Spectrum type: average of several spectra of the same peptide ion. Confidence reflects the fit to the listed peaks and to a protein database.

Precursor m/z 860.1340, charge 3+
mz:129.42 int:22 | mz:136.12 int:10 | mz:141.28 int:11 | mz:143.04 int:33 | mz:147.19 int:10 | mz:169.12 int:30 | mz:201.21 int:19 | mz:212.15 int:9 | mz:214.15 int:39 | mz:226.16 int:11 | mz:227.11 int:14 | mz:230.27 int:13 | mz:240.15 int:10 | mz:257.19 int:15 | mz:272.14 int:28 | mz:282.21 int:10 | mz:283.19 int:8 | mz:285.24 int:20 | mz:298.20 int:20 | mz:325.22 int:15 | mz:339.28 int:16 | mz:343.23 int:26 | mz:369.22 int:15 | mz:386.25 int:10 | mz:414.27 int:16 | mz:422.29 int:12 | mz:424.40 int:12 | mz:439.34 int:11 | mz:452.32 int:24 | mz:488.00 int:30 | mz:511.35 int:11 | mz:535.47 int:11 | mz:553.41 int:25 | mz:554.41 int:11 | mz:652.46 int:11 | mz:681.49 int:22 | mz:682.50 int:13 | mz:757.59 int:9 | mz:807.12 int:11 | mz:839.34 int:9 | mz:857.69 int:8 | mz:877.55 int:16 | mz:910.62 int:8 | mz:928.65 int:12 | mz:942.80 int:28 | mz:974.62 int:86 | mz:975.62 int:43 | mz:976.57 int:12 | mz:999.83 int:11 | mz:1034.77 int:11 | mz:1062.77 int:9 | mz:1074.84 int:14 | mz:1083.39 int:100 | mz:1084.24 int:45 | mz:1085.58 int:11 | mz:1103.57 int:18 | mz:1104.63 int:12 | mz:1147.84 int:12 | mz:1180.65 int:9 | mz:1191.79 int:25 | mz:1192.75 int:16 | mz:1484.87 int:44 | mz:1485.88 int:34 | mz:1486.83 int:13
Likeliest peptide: AAAAEPALGLTKPNAVEPPQVTFSAK, firm
Chemical formula: C116H188N30O36
Monoisotopic mass: 2577.3803 Da
Cleavages seen: 17 of 25
Annotation: 147.19 is y1 | 452.32 is y4 | 553.41 is y5 | 652.46 is y6 | 877.55 is y8 | 439.34 is y8^2+ | 974.62 is y9 | 488.00 is y9^2+ | 1103.57 is y10 | 1484.87 is y14 | 807.12 is y15^2+ | 857.69 is y16^2+ | 942.80 is y18^2+ | 1034.77 is y20^2+ | 1083.39 is y21^2+ | 1147.84 is y22^2+ | 143.04 is b2 | 214.15 is b3 | 285.24 is b4 | 414.27 is b5 | 511.35 is b6 | 1191.79 is b13 | 201.21 is y2-NH3 | 1085.58 is y10-H2O | 257.19 is a4 | 386.25 is a5 | 975.62 is y9 iso1 | 1104.63 is y10 iso1 | 1192.75 is b13 iso1 | 1485.88 is y14 iso1

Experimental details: Sampled organism(s): Zea mays. Peptide fragmentation: HCD. Low-resolution MS/MS; allow 0.5 m/z on fragment masses.